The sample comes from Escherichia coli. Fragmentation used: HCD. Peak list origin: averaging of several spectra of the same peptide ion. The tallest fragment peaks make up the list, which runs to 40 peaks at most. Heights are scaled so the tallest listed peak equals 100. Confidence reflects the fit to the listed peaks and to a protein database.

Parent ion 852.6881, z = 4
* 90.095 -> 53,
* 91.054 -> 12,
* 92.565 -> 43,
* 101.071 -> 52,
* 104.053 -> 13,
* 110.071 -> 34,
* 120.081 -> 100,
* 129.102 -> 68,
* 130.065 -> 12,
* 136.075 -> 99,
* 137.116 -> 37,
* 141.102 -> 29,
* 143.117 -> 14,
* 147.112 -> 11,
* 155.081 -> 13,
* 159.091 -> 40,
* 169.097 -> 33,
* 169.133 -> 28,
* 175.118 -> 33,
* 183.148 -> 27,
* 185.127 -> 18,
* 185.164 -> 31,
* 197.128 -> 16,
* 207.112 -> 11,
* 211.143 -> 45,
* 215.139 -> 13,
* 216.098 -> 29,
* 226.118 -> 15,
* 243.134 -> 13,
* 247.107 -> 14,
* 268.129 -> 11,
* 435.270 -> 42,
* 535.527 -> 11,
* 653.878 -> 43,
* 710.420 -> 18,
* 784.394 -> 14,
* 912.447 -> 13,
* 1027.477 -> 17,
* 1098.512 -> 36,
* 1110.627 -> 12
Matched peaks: 175.118 -> y1 +R; 435.270 -> y3 +FL; 784.394 -> y6 +YAD; 912.447 -> y7 +Q; 1027.477 -> y8 +D; 1098.512 -> y9 +A; 1110.627 -> b9; 653.878 -> b11(2+) +PV; 710.420 -> b12(2+) +I; 185.164 -> a2; 169.133 -> int. PV-CO; 197.128 -> int. PV; 216.098 -> int. SQ; 101.071 -> imm(Q); 110.071 -> imm(H); 120.081 -> imm(F); 136.075 -> imm(Y)
Possible peptides:
- LVKEYHLLNPVIVDCTSSQAVADQYADFLR - 90%
Modifications: none
Monoisotopic mass: 3406.7231 Da
Protein: Bifunctional aspartokinase/homoserine dehydrogenase 1 (thrA, P00561)
Protein positions: 540-569